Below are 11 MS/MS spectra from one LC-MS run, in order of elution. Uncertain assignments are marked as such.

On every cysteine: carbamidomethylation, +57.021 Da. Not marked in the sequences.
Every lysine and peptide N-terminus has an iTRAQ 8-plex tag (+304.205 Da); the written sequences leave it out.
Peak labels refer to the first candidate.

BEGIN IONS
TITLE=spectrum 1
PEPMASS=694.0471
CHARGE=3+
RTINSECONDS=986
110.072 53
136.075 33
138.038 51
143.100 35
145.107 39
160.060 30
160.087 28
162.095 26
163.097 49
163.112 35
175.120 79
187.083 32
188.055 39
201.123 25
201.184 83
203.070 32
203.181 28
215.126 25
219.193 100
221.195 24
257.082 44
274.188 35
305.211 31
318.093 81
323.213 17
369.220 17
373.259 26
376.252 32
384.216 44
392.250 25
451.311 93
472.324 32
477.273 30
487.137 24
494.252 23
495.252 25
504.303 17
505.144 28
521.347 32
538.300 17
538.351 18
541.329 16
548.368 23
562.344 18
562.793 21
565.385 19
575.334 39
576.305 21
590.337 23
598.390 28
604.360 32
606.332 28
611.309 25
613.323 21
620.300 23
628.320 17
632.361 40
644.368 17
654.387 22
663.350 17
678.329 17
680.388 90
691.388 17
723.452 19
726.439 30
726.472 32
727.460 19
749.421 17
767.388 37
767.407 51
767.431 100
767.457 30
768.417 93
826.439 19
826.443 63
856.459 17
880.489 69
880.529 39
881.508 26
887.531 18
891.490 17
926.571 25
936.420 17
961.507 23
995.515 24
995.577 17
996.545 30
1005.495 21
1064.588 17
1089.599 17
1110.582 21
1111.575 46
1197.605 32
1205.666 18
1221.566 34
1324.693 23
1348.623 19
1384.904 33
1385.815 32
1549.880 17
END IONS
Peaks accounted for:
451.311  y_1
598.390  y_2
726.439  y_4
926.571  y_6
1089.599  y_7
376.252  b_1
504.303  b_2
632.361  b_3
826.443  b_5
495.252  b_6^2
620.300  b_8^2
1221.566  b_8-H2O
611.309  b_8-H2O^2
604.360  a_3
110.072  imm. H
136.075  imm. Y
305.211  cleaved tag
Possible sequences:
1) AQQHGYYSIGAFK at M+2 (confidence 99%)
Modifications: only the fixed ones; Chemical formula: C82[13C]14H144N24[15N]2O25; Monoisotopic mass: 2077.1206 Da; Backbone bonds with an ion: 10 of 12; Observed mass: 2079.119 Da (M+2 peak); Residues the ladder does not order: H4-G5, G10-A11

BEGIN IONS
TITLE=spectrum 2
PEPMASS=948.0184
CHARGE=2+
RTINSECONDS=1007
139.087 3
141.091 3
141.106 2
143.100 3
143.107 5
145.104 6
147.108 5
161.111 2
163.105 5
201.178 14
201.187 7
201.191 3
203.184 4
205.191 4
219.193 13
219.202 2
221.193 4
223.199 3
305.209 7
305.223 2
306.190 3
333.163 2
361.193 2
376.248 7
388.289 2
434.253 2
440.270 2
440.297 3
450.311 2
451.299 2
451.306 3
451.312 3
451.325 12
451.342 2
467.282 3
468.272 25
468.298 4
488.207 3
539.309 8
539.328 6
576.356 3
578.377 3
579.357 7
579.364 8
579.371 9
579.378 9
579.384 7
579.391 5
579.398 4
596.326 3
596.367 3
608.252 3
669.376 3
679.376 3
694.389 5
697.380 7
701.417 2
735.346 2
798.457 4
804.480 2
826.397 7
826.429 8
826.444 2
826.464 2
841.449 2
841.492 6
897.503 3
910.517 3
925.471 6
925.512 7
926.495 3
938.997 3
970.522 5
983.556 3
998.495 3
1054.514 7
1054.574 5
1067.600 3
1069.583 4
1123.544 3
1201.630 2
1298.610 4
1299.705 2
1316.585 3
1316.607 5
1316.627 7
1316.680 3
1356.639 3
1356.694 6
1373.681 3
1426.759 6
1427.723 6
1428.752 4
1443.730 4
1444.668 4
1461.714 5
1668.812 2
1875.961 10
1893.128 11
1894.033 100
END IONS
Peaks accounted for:
451.312  y_1
579.378  y_3
970.522  y_6
1069.583  y_7
1356.694  y_10
1427.723  y_11
468.272  b_1
539.309  b_2
596.326  b_3
697.380  b_4
826.429  b_5
925.512  b_6
1316.627  b_9
1444.668  b_11
679.376  b_4-H2O
1298.610  b_9-H2O
1356.639  b_10-NH3
938.997  prec-H2O^2
305.209  cleaved tag
Possible sequences:
1) YAGTEVEFN(+0.98)GAK (confidence 90%)
Modifications: deamidation on N9; Chemical formula: C71[13C]14H131N19[15N]2O27; Monoisotopic mass: 1893.9934 Da; Error: +15.2 ppm; Backbone bonds with an ion: 8 of 11; Observed mass: 1894.022 Da; Residues the ladder does not order: E7-N9, G10-A11

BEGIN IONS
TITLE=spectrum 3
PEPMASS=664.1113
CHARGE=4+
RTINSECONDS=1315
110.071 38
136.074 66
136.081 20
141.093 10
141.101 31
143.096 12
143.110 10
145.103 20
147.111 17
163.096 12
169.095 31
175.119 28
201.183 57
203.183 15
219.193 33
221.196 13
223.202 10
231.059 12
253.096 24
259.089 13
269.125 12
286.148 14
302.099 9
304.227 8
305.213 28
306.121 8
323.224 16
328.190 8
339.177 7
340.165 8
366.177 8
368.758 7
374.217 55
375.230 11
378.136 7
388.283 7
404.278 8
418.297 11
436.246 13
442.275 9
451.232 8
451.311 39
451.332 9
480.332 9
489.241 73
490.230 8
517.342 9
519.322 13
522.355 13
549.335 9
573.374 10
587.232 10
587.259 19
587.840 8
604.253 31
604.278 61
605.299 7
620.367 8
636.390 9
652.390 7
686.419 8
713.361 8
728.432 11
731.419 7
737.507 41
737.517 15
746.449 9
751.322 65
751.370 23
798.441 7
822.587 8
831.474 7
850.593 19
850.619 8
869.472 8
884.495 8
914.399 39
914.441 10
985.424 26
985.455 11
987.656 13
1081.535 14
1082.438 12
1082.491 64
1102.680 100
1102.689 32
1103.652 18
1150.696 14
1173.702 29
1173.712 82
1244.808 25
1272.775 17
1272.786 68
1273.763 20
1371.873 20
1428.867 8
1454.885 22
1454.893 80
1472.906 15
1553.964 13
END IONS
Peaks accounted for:
175.119  y_1
374.217  y_3
489.241  y_4
604.278  y_5
751.322  y_6
914.399  y_7
985.424  y_8
1082.491  y_9
737.517  b_1
850.593  b_2
987.656  b_3
1102.680  b_4
1173.712  b_5
1272.786  b_6
1371.873  b_7
686.419  b_7^2
1472.906  b_8
286.148  y_2-NH3
587.232  y_5-NH3
1454.893  b_8-H2O
728.432  b_8-NH3^2
1553.964  b_9-H2O
822.587  a_2
141.101  internal-PA-CO
169.095  internal-PA
231.059  internal-N(+0.98)D
302.099  internal-N(+0.98)DA
366.177  internal-IHD
110.071  imm. H
136.074  imm. Y
305.213  cleaved tag
Possible sequences:
1) KIHDAVVTVPAYFN(+0.98)DAQR (confidence 99%)
Modifications: deamidation on N14; Chemical formula: C106[13C]14H189N31[15N]2O34; Monoisotopic mass: 2652.4485 Da; Error: -12.2 ppm; Backbone bonds with an ion: 16 of 17; Observed mass: 2652.416 Da; Residues the ladder does not order: A16-Q17

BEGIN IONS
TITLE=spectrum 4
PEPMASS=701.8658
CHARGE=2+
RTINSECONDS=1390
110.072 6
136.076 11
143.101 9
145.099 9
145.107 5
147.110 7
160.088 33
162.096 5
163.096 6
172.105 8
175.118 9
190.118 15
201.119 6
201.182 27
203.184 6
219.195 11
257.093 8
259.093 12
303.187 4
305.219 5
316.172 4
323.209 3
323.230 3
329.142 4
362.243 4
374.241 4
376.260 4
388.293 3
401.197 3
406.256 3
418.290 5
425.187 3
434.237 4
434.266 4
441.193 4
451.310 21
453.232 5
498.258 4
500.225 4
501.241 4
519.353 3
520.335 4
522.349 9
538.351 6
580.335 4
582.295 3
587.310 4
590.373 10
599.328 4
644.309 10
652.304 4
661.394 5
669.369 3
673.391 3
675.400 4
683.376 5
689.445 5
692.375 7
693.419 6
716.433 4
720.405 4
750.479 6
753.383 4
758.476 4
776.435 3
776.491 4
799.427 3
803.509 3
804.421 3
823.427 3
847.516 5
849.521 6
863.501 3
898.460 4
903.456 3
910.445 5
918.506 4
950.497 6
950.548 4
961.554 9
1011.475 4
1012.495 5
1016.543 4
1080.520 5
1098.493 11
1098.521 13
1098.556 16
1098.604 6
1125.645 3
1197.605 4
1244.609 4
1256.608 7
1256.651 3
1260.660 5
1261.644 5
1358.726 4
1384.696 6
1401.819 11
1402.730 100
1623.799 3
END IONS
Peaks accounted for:
175.118  y_1
453.232  y_3
823.427  y_6
910.445  y_7
1011.475  y_8
580.335  b_3
693.419  b_4
950.497  b_6
675.400  b_4-H2O
1402.730  prec
Possible sequences:
1) STSIQEMFR (confidence 60%)
Observed mass: 1401.717 Da

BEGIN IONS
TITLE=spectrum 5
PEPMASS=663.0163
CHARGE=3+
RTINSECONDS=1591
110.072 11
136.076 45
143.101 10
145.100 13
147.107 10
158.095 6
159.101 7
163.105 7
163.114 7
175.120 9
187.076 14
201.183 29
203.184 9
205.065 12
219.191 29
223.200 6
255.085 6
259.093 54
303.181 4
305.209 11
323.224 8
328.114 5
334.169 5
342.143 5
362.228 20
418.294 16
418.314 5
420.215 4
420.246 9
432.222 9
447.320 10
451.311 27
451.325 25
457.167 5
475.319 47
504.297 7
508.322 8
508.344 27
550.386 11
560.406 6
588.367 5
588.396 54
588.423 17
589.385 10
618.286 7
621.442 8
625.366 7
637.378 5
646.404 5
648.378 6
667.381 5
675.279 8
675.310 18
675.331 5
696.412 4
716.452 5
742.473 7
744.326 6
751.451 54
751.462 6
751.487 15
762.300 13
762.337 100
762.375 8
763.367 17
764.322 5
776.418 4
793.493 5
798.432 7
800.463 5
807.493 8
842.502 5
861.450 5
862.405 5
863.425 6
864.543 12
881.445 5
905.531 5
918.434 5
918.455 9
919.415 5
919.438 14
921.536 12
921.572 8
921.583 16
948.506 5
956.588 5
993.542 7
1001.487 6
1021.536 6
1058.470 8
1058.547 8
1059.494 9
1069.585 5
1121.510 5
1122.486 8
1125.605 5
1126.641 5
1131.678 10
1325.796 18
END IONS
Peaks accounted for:
175.120  y_1
303.181  y_3
432.222  y_4
618.286  y_6
675.310  y_7
762.337  y_8
918.434  y_10
1122.486  y_12
362.228  b_1
475.319  b_2
588.396  b_3
751.462  b_4
864.543  b_5
921.572  b_6
158.095  y_1-NH3
744.326  y_8-H2O
447.320  a_2
560.406  a_3
136.076  imm. Y
919.438  y_10+i
Possible sequences:
1) GLLYLGM(+15.99)GVSGGEEGAR at M+1 (confidence 99%)
Modifications: oxidation on M7; Chemical formula: C78[13C]7H140N23[15N]O28S; Monoisotopic mass: 1985.0195 Da; Backbone bonds with an ion: 13 of 16; Observed mass: 1986.027 Da (M+1 peak); Residues the ladder does not order: G8-V9, G12-E13, G15-A16

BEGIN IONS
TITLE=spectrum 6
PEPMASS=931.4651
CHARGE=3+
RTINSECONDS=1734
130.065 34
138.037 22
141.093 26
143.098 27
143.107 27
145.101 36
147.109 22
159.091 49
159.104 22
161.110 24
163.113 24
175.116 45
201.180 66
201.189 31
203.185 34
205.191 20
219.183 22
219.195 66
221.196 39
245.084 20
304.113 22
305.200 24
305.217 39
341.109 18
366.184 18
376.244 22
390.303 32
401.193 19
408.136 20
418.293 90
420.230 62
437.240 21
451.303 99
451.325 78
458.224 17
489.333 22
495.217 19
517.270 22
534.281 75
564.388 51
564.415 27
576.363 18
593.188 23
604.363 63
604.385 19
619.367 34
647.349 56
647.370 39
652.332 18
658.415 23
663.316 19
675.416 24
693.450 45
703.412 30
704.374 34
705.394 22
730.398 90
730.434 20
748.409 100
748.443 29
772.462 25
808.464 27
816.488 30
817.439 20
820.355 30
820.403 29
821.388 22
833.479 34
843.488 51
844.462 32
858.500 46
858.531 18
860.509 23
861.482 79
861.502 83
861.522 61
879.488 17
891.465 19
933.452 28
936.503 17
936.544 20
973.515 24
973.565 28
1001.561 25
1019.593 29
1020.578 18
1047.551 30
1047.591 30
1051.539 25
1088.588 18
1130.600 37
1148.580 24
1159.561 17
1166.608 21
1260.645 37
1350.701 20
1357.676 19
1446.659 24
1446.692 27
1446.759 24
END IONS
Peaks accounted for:
451.325  y_1
564.415  y_2
693.450  y_3
808.464  y_4
936.544  y_6
1051.539  y_7
1166.608  y_8
534.281  b_2
647.370  b_3
748.409  b_4
861.502  b_5
1047.591  b_6
1350.701  b_9
517.270  y_7-H2O^2
1148.580  y_8-H2O
730.398  b_4-H2O
843.488  b_5-H2O
844.462  b_5-NH3
1130.600  b_7-H2O
619.367  a_3
1019.593  a_6
304.113  internal-TSD
159.091  imm. W
Possible sequences:
1) DNLTLWTSDM(+15.99)QDDGADEIK at M+1 (confidence 95%)
Modifications: oxidation on M10; Chemical formula: C104[13C]14H187N29[15N]2O44S; Monoisotopic mass: 2790.3479 Da; Backbone bonds with an ion: 13 of 18; Observed mass: 2791.373 Da (M+1 peak); Residues the ladder does not order: D1-N2, T7-D9, M10-Q11, G14-A15

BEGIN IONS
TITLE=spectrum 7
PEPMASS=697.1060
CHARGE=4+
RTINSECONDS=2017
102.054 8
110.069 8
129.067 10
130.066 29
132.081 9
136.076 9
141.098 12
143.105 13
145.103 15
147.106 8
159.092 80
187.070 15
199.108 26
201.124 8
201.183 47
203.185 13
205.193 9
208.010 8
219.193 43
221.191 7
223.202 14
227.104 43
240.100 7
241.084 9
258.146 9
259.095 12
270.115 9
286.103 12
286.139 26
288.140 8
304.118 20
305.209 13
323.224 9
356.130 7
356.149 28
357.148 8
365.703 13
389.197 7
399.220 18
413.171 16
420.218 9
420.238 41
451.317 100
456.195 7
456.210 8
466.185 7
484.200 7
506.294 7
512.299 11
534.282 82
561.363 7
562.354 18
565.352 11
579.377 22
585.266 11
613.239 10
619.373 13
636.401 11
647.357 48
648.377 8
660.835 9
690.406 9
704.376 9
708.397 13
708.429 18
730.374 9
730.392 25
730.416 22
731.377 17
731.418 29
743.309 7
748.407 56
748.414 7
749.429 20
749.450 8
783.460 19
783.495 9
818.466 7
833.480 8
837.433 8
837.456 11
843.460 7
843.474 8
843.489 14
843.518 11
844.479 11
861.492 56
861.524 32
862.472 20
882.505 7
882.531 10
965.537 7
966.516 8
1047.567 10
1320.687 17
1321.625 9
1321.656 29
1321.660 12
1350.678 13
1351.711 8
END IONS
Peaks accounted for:
451.317  y_1
579.377  y_2
708.429  y_3
837.456  y_4
965.537  y_6
660.835  y_9^2
420.238  b_1
534.282  b_2
647.357  b_3
748.414  b_4
861.492  b_5
1047.567  b_6
1350.678  b_9
561.363  y_2-H2O
562.354  y_2-NH3
690.406  y_3-H2O
730.392  b_4-H2O
731.377  b_4-NH3
843.489  b_5-H2O
844.479  b_5-NH3
506.294  a_2
619.373  a_3
484.200  internal-PEEGA
102.054  imm. E
159.092  imm. W
Possible sequences:
1) DNLTLWTSDIPEEGAEEQK at M+2 (confidence 99%)
Modifications: only the fixed ones; Chemical formula: C107[13C]14H191N29[15N]2O43; Monoisotopic mass: 2782.4122 Da; Backbone bonds with an ion: 13 of 18; Observed mass: 2784.395 Da (M+2 peak); Residues the ladder does not order: T7-D9, P11-E13, G14-A15

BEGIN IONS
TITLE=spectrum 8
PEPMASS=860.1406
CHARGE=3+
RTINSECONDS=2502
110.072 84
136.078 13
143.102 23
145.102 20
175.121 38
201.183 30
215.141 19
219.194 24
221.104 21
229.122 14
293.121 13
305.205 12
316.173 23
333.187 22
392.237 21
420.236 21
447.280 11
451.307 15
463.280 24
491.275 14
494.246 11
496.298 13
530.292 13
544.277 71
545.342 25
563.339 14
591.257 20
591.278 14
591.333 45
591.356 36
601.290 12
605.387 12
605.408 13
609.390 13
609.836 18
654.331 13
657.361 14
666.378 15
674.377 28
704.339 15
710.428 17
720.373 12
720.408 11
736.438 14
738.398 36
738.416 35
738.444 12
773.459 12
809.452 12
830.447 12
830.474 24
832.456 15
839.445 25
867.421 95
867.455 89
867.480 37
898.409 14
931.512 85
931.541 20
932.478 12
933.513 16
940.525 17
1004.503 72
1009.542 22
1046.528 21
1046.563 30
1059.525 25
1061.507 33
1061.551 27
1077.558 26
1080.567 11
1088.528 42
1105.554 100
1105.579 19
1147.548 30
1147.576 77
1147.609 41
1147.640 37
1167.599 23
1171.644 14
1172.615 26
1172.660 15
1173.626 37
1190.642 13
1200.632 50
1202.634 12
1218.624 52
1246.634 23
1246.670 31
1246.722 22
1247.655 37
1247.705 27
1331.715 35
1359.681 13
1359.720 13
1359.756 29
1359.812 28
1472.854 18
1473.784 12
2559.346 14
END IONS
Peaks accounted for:
175.121  y_1
333.187  y_3
545.342  y_5
674.377  y_6
773.459  y_7
830.474  y_8
931.512  y_9
1046.563  y_10
1147.609  y_11
1246.670  y_12
1359.756  y_13
1472.854  y_14
463.280  b_2
591.333  b_3
738.416  b_4
867.455  b_5
1004.503  b_6
1105.554  b_7
1218.624  b_8
609.836  b_8^2
1331.715  b_9
666.378  b_9^2
1173.626  b_19^2
657.361  y_6-NH3
720.408  b_4-H2O
494.246  b_6-NH3^2
1088.528  b_7-NH3
544.277  b_7-H2O^2
1200.632  b_8-H2O
563.339  a_3
215.141  internal-TL
110.072  imm. H
Possible sequences:
1) SAQFEHTLLVTDTGVEVLTGR at M+1 (confidence 99%)
Modifications: only the fixed ones; Chemical formula: C106[13C]7H185N30[15N]O37; Monoisotopic mass: 2576.3753 Da; Backbone bonds with an ion: 18 of 20; Observed mass: 2577.400 Da (M+1 peak); Residues the ladder does not order: S1-A2, V17-L18

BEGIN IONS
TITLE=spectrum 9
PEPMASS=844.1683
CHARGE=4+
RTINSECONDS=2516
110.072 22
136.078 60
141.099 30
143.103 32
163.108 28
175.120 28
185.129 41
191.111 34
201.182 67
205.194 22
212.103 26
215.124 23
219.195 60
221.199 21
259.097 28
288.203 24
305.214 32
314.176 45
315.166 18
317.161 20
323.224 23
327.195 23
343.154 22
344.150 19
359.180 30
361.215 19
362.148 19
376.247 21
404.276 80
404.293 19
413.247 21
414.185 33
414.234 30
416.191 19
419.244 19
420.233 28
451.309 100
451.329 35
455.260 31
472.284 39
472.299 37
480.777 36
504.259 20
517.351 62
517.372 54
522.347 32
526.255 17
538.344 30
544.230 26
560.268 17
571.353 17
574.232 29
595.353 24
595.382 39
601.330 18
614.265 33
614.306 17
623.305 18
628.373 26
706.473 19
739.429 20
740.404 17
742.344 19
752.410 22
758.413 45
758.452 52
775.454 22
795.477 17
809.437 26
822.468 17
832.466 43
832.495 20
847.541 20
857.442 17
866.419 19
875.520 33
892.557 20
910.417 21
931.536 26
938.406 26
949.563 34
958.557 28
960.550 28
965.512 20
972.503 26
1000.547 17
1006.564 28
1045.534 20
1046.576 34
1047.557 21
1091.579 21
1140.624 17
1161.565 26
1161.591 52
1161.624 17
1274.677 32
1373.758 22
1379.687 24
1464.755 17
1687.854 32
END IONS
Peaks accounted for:
538.344  y_2
595.382  y_3
958.557  y_6
601.330  y_9^2
404.276  b_1
517.372  b_2
875.520  b_5
1006.564  b_6
136.078  imm. Y
305.214  cleaved tag
Possible sequences:
1) VIPNFMCQGGDFTAGN(+0.98)GTGGESIYGSK (confidence 40%)
2) VIPNFMCQGGDFTAGNGTGGESIYGSK at M+1 (confidence 25%)
Observed mass: 3372.644 Da

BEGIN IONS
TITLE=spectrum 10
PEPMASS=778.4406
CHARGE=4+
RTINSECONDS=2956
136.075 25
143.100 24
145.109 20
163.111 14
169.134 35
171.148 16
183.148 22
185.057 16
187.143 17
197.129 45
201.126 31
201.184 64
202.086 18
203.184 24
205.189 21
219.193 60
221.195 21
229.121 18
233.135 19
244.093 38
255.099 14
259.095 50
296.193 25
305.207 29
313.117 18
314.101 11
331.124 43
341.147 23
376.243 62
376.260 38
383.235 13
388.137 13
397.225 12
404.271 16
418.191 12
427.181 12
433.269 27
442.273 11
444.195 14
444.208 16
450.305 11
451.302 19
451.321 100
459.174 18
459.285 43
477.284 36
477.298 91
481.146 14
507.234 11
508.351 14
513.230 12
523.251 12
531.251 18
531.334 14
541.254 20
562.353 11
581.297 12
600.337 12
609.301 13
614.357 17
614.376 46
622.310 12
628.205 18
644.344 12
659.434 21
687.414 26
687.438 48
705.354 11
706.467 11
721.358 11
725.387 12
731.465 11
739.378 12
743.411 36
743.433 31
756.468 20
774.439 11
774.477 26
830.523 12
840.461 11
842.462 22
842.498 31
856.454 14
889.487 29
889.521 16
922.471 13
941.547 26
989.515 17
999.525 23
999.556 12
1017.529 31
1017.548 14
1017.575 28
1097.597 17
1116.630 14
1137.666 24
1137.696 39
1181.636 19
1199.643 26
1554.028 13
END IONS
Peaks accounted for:
451.321  y_1
614.376  y_2
743.433  y_3
842.498  y_4
941.547  y_5
1137.696  y_7
376.243  b_1
477.298  b_2
687.438  b_4
774.477  b_5
889.487  b_6
1017.548  b_7
1116.630  b_8
459.285  b_2-H2O
756.468  b_5-H2O
999.556  b_7-H2O
1199.643  b_9-H2O
313.117  internal-SN(+0.98)Q-H2O
331.124  internal-SN(+0.98)Q
136.075  imm. Y
Possible sequences:
1) ATPLSN(+0.98)QVTISLSNELPVVVEYK (confidence 95%)
Modifications: deamidation on N6; Chemical formula: C126[13C]14H232N32[15N]2O44; Monoisotopic mass: 3109.7372 Da; Error: -1.3 ppm; Backbone bonds with an ion: 13 of 22; Observed mass: 3109.733 Da; Residues the ladder does not order: P3-L4, T9-L16, P17-V18

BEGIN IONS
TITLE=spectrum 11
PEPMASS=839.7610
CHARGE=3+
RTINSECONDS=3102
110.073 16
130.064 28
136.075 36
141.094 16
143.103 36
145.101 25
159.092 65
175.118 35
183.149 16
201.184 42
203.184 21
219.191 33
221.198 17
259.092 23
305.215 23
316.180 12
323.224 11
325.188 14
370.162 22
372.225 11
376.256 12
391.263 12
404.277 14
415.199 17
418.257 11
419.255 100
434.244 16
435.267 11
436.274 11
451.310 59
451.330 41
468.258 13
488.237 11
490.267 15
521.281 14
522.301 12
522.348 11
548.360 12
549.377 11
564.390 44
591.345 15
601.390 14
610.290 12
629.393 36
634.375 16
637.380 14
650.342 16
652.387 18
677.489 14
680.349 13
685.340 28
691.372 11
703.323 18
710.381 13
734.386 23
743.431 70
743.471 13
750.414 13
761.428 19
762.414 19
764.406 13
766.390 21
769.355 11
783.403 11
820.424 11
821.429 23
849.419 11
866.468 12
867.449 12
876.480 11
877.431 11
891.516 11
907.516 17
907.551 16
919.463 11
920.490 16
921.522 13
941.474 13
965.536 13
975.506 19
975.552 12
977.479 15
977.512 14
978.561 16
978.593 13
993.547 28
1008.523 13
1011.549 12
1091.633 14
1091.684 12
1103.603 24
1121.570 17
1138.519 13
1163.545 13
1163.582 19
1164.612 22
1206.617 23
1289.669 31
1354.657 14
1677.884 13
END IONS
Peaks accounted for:
175.118  y_1
490.267  y_4
761.428  y_7
977.479  y_9
1163.582  y_10
521.281  b_2
766.390  b_5
867.449  b_6
1354.657  b_10
849.419  b_6-H2O
159.092  imm. W
305.215  cleaved tag
Possible sequences:
1) ESSTGTWTTVWTDGLTSLDR (confidence 45%)
Observed mass: 2516.261 Da

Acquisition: This one is from Arachis hypogaea. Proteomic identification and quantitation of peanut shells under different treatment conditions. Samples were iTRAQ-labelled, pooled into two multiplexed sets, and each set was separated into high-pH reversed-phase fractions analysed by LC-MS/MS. Sample conditions: run type: fraction series; material: shell; extract: high-pH reversed-phase peptide fraction; itraq channels: mixed treatment conditions. Enzymatic digestion was performed using trypsin. Acquisition instrument: TripleTOF 5600.